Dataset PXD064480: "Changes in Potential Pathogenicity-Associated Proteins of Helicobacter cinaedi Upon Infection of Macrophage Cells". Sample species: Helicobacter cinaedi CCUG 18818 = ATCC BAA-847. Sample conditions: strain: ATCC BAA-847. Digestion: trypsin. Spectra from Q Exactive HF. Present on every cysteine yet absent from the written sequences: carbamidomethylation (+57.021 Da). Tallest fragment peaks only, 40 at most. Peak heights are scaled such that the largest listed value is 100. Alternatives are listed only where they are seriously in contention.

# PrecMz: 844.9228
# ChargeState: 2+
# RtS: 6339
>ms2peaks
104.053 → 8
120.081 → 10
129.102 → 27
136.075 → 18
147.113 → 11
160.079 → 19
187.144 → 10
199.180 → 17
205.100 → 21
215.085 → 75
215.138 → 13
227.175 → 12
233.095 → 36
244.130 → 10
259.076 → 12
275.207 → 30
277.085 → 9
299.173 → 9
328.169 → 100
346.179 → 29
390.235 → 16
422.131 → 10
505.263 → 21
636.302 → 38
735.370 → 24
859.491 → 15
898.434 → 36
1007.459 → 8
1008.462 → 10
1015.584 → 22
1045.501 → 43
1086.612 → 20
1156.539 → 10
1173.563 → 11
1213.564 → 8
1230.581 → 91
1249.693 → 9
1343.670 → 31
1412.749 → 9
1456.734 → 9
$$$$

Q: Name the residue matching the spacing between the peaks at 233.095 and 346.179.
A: Observed 113.084, residue mass 113.084, matched to leucine or isoleucine (L/I).

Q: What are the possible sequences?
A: MTLLGQFYVMDDKK
Estimated probability: 99%

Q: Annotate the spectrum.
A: y1 = 147.113, y2 = 275.207, y3 = 390.235, y4 = 505.263, y5 = 636.302, y6 = 735.370, y7 = 898.434, y8 = 1045.501, y9 = 1173.563, y10 = 1230.581, y11 = 1343.670, b2 = 233.095, b3 = 346.179, y1-H2O = 129.102, y9-NH3 = 1156.539, y10-NH3 = 1213.564, b2-H2O = 215.085, b3-H2O = 328.169, a2 = 205.100, int(TL-CO) = 187.144, int(LL-CO) = 199.180, int(TL) = 215.138, int(LL) = 227.175, int(DK) = 244.130, int(LGQ) = 299.173, immonium M = 104.053, immonium F = 120.081, immonium Y = 136.075

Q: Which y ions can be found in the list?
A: y1, y2, y3, y4, y5, y6, y7, y8, y9, y10 and y11.

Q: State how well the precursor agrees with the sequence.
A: Against the calculated m/z of 844.9230, the error is -0.2 ppm.

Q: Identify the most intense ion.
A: The peak at m/z 328.169 belongs to b3-H2O, i.e. the first 3 residues (MTL), charge 1+ after loss of water.

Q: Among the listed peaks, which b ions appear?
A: b2 and b3.